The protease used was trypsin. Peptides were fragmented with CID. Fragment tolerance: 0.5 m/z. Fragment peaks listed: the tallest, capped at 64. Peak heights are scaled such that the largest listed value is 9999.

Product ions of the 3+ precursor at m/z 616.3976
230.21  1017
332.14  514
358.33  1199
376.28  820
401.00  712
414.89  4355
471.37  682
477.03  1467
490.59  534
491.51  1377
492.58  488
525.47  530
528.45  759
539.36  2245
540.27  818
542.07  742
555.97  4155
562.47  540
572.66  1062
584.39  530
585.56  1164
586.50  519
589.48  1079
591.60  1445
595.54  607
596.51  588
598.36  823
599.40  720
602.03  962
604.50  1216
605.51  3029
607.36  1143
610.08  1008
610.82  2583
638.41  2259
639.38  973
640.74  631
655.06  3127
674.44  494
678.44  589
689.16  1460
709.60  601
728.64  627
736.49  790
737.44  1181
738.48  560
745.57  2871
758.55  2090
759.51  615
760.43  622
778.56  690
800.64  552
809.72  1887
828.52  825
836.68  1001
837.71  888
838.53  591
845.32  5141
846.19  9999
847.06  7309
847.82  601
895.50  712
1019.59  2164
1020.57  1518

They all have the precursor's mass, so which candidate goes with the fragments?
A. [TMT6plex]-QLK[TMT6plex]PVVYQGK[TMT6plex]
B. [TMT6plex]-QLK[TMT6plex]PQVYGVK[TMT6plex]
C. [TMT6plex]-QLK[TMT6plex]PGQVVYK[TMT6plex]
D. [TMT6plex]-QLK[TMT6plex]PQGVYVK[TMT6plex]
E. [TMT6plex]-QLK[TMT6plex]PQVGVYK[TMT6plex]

It is C, [TMT6plex]-QLK[TMT6plex]PGQVVYK[TMT6plex].

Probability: 0.99
Fragment ions:
358.33,b1
376.28,y1
414.89,b3²⁺
471.37,b2
539.36,y2
540.27,y2 iso1
555.97,b6²⁺
605.51,b7²⁺
638.41,y3
639.38,y3 iso1
655.06,b8²⁺
689.16,y8²⁺
737.44,y4
738.48,y4 iso1
745.57,y9²⁺
800.64,a3
828.52,b3
1019.59,y7
1020.57,y7 iso1